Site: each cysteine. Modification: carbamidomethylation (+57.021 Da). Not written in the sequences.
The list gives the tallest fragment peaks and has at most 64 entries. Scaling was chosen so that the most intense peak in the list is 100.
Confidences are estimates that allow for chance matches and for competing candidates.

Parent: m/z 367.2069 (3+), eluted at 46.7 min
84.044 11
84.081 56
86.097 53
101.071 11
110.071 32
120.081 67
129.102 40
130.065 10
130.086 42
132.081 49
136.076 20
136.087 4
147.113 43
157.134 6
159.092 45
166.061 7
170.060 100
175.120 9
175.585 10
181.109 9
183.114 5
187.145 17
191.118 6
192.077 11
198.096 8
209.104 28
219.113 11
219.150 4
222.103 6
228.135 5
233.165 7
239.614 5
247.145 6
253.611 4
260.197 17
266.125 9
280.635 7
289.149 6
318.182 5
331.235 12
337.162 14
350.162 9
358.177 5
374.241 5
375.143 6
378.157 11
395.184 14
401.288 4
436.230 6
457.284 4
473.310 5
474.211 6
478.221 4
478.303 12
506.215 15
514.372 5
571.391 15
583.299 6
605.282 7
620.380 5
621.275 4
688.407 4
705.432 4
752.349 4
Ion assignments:
147.11	y1 +K
260.20	y2 +L
331.24	y3 +A
478.30	y4 +F
705.43	y6 +QV
395.18	b3 +WAH
198.10	b3++
129.10	y1-H2O
130.09	y1-NH3
688.41	y6-NH3
506.22	b4-NH3
253.61	b4-NH3++
605.28	b5-NH3
752.35	b6-NH3
318.18	VFA internal
337.16	AHQ internal
436.23	AHQV internal
84.04	imm Q-NH3
84.08	imm K-NH3
86.10	imm L/I
101.07	imm Q
110.07	imm H
120.08	imm F
159.09	imm W
Peptide matches:
- WAHQVFALK (confident, 99%)
Modifications: none; Molecular formula: C54H78N14O11; Mass error: +1.3 ppm; Backbone bonds with an ion: 5 of 8; Species: Toxoplasma gondii; Measured neutral mass: 1098.599 Da; Residues the ladder does not order: W1-H3, Q4-V5

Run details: Sample: Toxoplasma gondii ME49. Conditions of this sample: strain: ME49; extract: in-gel tryptic digest. The protease here was trypsin. Mass spectrometer: Orbitrap Eclipse.